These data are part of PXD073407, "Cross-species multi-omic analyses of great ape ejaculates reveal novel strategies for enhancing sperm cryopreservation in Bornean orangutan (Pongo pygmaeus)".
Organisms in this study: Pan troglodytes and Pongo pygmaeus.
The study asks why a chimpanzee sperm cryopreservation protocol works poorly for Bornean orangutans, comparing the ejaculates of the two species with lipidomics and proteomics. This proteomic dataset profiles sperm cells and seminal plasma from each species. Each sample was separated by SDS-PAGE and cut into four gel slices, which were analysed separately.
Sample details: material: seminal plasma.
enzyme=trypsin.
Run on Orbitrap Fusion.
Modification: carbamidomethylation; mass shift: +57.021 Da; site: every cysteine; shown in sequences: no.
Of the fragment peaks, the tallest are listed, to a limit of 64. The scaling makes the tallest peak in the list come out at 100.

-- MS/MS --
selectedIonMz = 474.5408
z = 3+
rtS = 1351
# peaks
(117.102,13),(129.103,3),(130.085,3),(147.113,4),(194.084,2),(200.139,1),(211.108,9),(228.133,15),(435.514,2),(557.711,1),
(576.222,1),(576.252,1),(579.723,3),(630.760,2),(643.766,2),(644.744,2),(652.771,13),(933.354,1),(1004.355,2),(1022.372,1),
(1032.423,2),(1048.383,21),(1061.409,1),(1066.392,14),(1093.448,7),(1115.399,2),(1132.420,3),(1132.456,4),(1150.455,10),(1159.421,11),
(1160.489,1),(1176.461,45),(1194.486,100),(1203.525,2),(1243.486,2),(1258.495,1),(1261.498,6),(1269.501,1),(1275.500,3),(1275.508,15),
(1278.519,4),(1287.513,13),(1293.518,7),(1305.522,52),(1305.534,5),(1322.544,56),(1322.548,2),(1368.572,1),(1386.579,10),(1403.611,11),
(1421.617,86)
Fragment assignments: no assignments
Putative peptide: no reliable match